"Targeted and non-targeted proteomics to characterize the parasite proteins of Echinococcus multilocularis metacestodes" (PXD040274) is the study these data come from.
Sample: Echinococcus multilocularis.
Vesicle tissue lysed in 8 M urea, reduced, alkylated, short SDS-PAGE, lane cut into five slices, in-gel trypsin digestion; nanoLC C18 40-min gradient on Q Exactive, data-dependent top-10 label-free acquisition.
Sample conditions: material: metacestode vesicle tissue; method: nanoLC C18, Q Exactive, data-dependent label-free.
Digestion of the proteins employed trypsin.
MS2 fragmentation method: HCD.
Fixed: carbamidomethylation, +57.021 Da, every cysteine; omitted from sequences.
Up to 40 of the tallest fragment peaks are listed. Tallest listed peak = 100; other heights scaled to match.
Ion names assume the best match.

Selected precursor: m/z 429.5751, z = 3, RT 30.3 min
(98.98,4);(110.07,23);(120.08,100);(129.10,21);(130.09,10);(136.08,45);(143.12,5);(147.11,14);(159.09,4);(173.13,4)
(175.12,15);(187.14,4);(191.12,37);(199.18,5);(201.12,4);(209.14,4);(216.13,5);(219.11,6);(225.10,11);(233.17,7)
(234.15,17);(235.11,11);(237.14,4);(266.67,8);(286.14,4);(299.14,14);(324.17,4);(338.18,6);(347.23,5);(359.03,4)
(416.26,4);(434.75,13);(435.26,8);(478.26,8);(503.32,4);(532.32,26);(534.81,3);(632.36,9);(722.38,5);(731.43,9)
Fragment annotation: 110.07 [immonium H] | 120.08 [immonium F] | 129.10 [y1-H2O] | 130.09 [y1-NH3] | 147.11 [y1] | 173.13 [int. LS-CO] | 191.12 [a2] | 201.12 [int. LS] | 209.14 [int. HV-CO] | 216.13 [y2-H2O] | 219.11 [b2] | 225.10 [int. SH] | 234.15 [y2] | 237.14 [int. HV] | 286.14 [int. VEG] | 324.17 [int. SHV] | 338.18 [int. LSH] | 347.23 [y3] | 434.75 [y8(2+)] | 478.26 [y9(2+)] | 503.32 [y5] | 534.81 [y10(2+)] | 632.36 [y6] | 731.43 [y7]
Proposed peptides: {"AFLSHVEGVLSK": "secure, 99%"}
Error: +0.3 ppm; Intensity explained: 66%; Cleavages seen: 9 of 11; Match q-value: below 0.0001; From protein: Kinase (EmuJ_001116050, A0A068YMK6); Residues: 221-232; Neutral mass: 1285.703 Da; Residues whose order the peaks leave open: A1-F2, G8-V9